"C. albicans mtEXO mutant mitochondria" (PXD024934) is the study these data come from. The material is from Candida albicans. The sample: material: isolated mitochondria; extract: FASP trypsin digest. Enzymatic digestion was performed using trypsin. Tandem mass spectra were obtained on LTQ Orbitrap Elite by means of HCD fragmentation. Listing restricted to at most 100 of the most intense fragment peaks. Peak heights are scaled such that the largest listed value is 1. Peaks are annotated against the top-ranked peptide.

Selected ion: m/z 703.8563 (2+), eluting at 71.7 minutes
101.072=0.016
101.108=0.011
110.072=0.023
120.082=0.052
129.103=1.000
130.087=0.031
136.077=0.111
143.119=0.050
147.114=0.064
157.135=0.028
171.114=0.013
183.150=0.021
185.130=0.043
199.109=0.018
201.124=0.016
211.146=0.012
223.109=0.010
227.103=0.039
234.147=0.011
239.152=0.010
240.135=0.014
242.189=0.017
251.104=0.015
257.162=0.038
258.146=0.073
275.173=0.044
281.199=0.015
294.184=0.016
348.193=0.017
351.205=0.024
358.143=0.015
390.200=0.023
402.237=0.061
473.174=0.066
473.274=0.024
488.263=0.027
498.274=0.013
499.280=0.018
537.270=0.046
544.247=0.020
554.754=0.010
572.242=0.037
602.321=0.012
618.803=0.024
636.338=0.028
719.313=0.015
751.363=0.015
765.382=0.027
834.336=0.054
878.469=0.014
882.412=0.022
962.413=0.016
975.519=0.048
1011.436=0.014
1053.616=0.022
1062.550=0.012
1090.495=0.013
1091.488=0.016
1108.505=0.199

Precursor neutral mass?
By the relation M = (m/z − 1.00728) × 2, M is 1405.698 Da.

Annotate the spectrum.
y1+ +K 147.114, y2+ +Q 275.173, y3+ +D 390.200, y4+ +F 537.270, y5+ +V 636.338, y6+ +D 751.363, y7+ +M 882.412, y9+ +PE 1108.505, y9++ 554.754, y10++ +K 618.803, b2+ +GL 171.114, y1-H2O+ 129.103, y1-NH3+ 130.087, y2-H2O+ 257.162, y2-NH3+ 258.146, y9-H2O+ 1090.495, b3-H2O+ 281.199, a2+ 143.119, internal PEM 358.143, internal PEMD 473.174, internal PEMDV 572.242, internal PEMDVF 719.313, imm. Q 101.072, imm. K 101.108, imm. F 120.082

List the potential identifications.
GLKPEMDVFDQK
How sure: 0.99

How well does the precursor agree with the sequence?
+4.9 ppm, based on a calculated m/z of 703.8529.

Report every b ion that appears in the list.
b2.